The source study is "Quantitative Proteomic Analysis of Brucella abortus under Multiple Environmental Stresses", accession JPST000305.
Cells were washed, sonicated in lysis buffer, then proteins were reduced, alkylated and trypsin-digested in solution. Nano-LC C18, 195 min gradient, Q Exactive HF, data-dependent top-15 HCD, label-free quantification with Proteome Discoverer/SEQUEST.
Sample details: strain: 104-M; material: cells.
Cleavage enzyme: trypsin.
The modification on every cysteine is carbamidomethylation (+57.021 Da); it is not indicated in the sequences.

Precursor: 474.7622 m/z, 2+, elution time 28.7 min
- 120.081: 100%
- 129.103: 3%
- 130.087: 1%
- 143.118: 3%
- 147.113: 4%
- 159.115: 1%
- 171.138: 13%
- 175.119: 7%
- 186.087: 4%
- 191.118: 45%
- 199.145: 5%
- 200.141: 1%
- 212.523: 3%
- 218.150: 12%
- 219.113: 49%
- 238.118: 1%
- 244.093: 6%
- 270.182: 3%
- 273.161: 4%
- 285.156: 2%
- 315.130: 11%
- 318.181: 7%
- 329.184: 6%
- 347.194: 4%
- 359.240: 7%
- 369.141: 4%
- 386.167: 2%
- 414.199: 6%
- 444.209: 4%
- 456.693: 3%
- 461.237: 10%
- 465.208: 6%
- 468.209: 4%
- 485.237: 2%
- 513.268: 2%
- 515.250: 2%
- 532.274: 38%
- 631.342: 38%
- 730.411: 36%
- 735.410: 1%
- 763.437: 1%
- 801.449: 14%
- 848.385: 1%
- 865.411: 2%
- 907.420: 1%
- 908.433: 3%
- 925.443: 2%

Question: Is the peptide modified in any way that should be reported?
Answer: No, none to report.

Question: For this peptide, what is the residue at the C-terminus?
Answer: That is lysine (K).

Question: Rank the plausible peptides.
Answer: FAVVANEAK (high)

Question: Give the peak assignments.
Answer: 147.11 -> y1, 218.15 -> y2, 347.19 -> y3, 461.24 -> y4, 532.27 -> y5, 631.34 -> y6, 730.41 -> y7, 801.45 -> y8, 219.11 -> b2, 318.18 -> b3, 129.10 -> y1-H2O, 130.09 -> y1-NH3, 200.14 -> y2-H2O, 329.18 -> y3-H2O, 444.21 -> y4-NH3, 515.25 -> y5-NH3, 191.12 -> a2, 186.09 -> int(AN), 199.15 -> int(VV), 244.09 -> int(NE), 270.18 -> int(AVV), 285.16 -> int(VAN), 315.13 -> int(ANE), 386.17 -> int(ANEA), 414.20 -> int(VANE), 120.08 -> imm(F)

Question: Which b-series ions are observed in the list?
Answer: b2 and b3.

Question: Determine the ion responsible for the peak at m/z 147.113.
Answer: The peak at m/z 147.113 is assigned to y1, which represents the last residue (K), charge 1+.

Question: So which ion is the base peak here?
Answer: m/z 120.081 is labelled imm(F), which refers to the immonium ion of phenylalanine.

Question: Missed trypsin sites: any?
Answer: None were missed.